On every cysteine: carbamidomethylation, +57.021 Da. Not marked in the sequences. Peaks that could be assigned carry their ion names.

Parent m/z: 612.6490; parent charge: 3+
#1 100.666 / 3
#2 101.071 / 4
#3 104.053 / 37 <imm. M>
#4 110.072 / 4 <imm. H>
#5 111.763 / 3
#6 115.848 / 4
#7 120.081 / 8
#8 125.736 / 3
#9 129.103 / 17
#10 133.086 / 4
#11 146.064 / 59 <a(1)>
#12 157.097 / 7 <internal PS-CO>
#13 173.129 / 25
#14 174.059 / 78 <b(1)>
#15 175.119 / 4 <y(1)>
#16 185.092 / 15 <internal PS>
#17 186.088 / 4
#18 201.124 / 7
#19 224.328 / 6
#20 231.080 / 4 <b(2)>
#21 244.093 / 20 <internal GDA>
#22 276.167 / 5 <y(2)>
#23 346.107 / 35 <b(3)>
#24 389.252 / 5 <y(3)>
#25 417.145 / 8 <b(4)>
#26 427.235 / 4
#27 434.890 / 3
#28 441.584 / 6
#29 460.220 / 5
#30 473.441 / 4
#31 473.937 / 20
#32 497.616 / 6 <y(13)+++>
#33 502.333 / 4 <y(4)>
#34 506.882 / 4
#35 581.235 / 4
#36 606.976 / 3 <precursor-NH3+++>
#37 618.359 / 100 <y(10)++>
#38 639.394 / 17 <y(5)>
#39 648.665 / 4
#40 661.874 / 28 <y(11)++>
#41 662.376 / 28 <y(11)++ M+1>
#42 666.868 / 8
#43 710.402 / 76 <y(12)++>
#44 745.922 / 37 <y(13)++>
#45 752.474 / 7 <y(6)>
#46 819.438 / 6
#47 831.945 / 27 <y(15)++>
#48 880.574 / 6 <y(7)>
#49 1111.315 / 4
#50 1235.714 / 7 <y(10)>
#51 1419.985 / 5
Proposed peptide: [Acetyl]-MGDAPSPEEKLHLITR (0.99)
Modified residues: acetylation on the N-terminus
Bond coverage: 13 of 15
Protein: Tyrosine--tRNA ligase, cytoplasmic (YARS1, P54577)
Protein's organism: Homo sapiens
Residues the ladder does not order: P7-E9

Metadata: The sample under study is from Homo sapiens. Recorded for this sample: strain: K562; material: cytoplasmic fraction; extract: total protein; method: nanoLC-MS/MS Q Exactive Plus, data-dependent. enzyme=trypsin. Fragmented by HCD.